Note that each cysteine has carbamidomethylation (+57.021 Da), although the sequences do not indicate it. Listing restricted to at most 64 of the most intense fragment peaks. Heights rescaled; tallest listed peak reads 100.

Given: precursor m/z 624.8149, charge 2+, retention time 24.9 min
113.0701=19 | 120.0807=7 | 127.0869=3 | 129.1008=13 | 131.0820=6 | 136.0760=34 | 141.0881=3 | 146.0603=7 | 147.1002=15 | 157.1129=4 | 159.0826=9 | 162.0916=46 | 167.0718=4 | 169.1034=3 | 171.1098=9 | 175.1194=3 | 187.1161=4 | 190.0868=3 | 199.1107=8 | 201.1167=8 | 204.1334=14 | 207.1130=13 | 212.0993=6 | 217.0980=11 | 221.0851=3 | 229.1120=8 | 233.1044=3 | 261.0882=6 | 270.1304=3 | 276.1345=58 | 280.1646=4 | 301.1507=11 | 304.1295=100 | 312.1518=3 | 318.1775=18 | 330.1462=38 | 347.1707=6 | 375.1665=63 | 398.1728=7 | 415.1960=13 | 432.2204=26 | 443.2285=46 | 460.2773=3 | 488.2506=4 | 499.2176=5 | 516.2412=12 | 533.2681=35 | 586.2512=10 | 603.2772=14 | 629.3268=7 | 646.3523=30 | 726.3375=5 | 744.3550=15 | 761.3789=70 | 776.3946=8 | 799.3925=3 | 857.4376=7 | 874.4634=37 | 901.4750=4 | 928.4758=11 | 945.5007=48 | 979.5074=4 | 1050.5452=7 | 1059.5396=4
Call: (+26.02)-YNALDLTNNGK
Certainty: 0.90
Intensity explained: 75%
Taxon: Homo sapiens
Explained peaks: 204.1334 y2 | 318.1775 y3 | 432.2204 y4 | 533.2681 y5 | 646.3523 y6 | 761.3789 y7 | 874.4634 y8 | 945.5007 y9 | 1059.5396 y10 | 190.0868 b1 | 304.1295 b2 | 375.1665 b3 | 488.2506 b4 | 603.2772 b5 | 129.1008 y1-H2O | 301.1507 y3-NH3 | 415.1960 y4-NH3 | 516.2412 y5-NH3 | 629.3268 y6-NH3 | 744.3550 y7-NH3 | 857.4376 y8-NH3 | 928.4758 y9-NH3 | 586.2512 b5-NH3 | 799.3925 b7-H2O | 162.0916 a1 | 276.1345 a2 | 347.1707 a3 | 443.2285 LTNN internal | 136.0760 immonium Y

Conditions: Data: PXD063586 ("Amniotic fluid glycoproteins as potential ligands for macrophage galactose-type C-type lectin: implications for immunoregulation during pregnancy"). Derived from Homo sapiens. Sample details: material: amniotic fluid. The enzyme used for digestion was trypsin. Spectra from Orbitrap Exploris 480.